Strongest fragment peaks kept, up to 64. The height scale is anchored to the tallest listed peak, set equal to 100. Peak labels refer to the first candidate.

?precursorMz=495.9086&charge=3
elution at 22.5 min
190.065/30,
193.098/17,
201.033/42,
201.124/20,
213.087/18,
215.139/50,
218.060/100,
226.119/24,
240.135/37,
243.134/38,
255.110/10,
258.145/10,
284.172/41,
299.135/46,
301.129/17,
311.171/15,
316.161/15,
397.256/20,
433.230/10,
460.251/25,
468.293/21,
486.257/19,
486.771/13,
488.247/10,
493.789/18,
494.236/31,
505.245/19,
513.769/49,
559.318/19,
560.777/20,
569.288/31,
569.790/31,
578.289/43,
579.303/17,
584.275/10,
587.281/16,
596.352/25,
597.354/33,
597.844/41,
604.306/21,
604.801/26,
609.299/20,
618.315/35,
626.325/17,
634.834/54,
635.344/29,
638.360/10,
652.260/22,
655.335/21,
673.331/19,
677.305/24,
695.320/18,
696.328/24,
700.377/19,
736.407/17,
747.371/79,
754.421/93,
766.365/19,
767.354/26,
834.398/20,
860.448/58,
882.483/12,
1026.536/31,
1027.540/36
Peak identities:
y2 +HK	284.172
y3 +L	397.256
y4 +A	468.293
y5 +Q	596.352
y7 +GT	754.421
y8 +Q	882.483
y10 +GS	1026.536
y10^2	513.769
y11^2 +E	578.289
y12^2 +L	634.834
b2 +GC[Carbamidomethyl]	218.060
y7-H2O	736.407
y8-NH3^2	433.230
y11-H2O^2	569.288
y12-NH3^2	626.325
a2	190.065
y11-H2O^2 iso1	569.790
y10 iso1	1027.540
Likeliest peptide: GC[Carbamidomethyl]LEGSQGTQALHK, probability 99%
Molecular formula: C60H100N20O22S | Calculated mass: 1484.7042 Da | Precursor mass error: -0.1 ppm | Matched intensity: 37% | Precursor neutral mass: 1484.704 Da

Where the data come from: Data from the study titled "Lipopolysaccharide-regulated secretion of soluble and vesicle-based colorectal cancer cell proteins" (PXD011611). Sample origin: Homo sapiens. The digest was prepared with trypsin. Tandem mass spectra were obtained on Q Exactive by means of HCD fragmentation.